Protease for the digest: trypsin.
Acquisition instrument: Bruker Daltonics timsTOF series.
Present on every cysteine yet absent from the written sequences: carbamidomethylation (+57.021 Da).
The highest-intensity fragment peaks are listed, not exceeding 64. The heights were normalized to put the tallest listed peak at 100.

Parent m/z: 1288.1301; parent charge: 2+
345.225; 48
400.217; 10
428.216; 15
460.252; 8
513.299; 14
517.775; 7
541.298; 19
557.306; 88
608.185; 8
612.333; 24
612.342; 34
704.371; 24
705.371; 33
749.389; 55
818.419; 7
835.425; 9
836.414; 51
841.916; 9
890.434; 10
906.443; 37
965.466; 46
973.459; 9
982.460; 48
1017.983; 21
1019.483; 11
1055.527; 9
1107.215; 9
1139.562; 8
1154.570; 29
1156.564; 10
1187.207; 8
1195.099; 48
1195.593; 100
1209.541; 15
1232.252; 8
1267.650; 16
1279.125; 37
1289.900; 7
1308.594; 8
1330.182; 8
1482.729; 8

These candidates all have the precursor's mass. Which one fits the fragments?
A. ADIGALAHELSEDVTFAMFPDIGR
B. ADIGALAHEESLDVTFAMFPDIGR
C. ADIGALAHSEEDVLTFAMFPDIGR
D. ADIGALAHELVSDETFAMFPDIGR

Choose C, ADIGALAHSEEDVLTFAMFPDIGR.

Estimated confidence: 99%
Peaks accounted for:
| m/z | ion |
|---|---|
| 1195.593 | y(22)++ isotope |
| 557.306 | y(5) |
| 749.389 | b(8) |
| 836.414 | b(9) |
| 1195.099 | y(22)++ |
| 982.460 | y(17)++ |
| 345.225 | y(3) |
| 965.466 | b(10) |
| 1279.125 | parent-H2O++ |
| 906.443 | y(8) |
| 1154.570 | y(10) |
| 704.371 | y(6) |
| 612.333 | b(7) |
| 1017.983 | y(18)++ |
| 541.298 | b(6) |
| 1267.650 | y(11) |
| 1209.541 | b(12) |
| 428.216 | b(5) |
| 513.299 | a(6) |
| 400.217 | a(5) |
| 835.425 | y(7) |
| 973.459 | y(17)-H2O++ |
| 460.252 | y(4) |
| 1308.594 | b(13) |
| 818.419 | b(9)-H2O |